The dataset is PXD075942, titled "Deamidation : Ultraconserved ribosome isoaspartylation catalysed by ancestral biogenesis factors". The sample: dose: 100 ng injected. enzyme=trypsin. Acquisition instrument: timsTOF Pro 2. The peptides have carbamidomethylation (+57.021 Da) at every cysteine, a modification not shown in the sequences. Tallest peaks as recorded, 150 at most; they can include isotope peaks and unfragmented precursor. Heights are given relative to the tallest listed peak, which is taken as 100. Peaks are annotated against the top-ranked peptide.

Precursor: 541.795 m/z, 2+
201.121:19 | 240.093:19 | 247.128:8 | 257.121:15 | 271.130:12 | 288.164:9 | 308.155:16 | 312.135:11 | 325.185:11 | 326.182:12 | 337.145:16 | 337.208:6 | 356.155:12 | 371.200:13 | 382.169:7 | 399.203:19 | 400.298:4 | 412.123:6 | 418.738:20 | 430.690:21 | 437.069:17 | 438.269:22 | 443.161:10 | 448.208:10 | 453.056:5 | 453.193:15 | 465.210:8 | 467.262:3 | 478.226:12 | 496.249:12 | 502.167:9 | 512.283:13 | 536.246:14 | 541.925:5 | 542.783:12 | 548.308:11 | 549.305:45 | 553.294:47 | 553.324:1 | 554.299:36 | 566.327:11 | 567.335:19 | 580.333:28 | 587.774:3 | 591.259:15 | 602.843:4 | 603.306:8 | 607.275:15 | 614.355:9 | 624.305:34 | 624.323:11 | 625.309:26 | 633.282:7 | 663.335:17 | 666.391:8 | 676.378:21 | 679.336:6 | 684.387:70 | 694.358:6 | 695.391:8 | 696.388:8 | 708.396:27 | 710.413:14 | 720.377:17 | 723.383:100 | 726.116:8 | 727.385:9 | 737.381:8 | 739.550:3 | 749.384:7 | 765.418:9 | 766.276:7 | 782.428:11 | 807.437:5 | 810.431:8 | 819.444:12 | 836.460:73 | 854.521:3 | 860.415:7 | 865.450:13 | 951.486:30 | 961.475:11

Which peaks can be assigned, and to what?
247.128 -> y2; 325.185 -> int PQV; 371.200 -> a4; 382.169 -> b4-NH3; 399.203 -> b4; 438.269 -> int PQVL; 496.249 -> b5; 553.294 -> int PQVLD; 554.299 -> int PQVLD isotope; 607.275 -> b6-NH3; 624.305 -> b6; 625.309 -> b6 isotope; 666.391 -> y6-H2O; 684.387 -> y6; 723.383 -> b7; 819.444 -> b8-NH3; 836.460 -> b8; 951.486 -> b9

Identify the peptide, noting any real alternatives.
AAQQPQVLDI
Match confidence: 98%

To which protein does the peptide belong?
Large ribosomal subunit protein uL13 (rplM, P0AA12), residues 133 to 142.

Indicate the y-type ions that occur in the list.
y2 and y6.

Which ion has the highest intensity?
Assignment for m/z 723.383: b7, i.e. the first 7 residues (AAQQPQV), charge 1+.